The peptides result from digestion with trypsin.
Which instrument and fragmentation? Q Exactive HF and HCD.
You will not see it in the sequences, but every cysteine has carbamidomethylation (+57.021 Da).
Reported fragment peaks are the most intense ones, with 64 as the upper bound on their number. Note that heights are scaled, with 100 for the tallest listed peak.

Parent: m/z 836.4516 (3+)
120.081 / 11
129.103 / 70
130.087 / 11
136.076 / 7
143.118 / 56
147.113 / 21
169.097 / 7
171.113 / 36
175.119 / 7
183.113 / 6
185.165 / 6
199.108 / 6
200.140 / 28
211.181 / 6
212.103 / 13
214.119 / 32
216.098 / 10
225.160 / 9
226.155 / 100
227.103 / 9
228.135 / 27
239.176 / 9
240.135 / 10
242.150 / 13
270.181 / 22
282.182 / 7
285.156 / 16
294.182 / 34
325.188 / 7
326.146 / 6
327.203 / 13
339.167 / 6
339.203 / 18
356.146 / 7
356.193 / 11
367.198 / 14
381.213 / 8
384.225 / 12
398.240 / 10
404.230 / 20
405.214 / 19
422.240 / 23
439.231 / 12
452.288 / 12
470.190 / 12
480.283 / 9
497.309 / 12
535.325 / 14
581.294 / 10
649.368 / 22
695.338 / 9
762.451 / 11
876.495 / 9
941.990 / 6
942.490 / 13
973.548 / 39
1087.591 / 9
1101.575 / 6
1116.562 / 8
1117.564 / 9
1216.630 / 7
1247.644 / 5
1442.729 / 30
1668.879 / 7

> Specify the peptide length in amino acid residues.
Number of residues: 23.

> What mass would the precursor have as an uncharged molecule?
The expression (m/z − 1.00728) × 3 evaluates to 2506.333 Da.

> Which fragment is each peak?
147.113 is y1 +K, 294.182 is y2 +F, 422.240 is y3 +Q, 535.325 is y4 +I, 649.368 is y5 +N, 325.188 is y5 2+, 762.451 is y6 +L, 876.495 is y7 +N, 973.548 is y8 +P, 1087.591 is y9 +N, 1216.630 is y10 +E, 1442.729 is y12 +PE, 941.990 is y17 2+, 171.113 is b2 +GL, 270.181 is b3 +V, 384.225 is b4 +N, 497.309 is b5 +L, 129.103 is y1-H2O, 130.087 is y1-NH3, 404.230 is y3-H2O, 405.214 is y3-NH3, 367.198 is b4-NH3, 480.283 is b5-NH3, 143.118 is a2, 169.097 is int. AP, 199.108 is int. PE-CO, 200.140 is int. NL-CO, 212.103 is int. NP, 214.119 is int. VN, 216.098 is int. QS, 226.155 is int. PK, 227.103 is int. PE, 228.135 is int. NL, 242.150 is int. LQ, 326.146 is int. NPN, 327.203 is int. LVN, 356.146 is int. PEE, 356.193 is int. NLQ, 439.231 is int. NPNL, 470.190 is int. PEEN, 581.294 is int. PKPEE, 695.338 is int. PKPEEN, 120.081 is immonium F

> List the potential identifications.
GLVNLQSGAPKPEENPNLNIQFK (99%)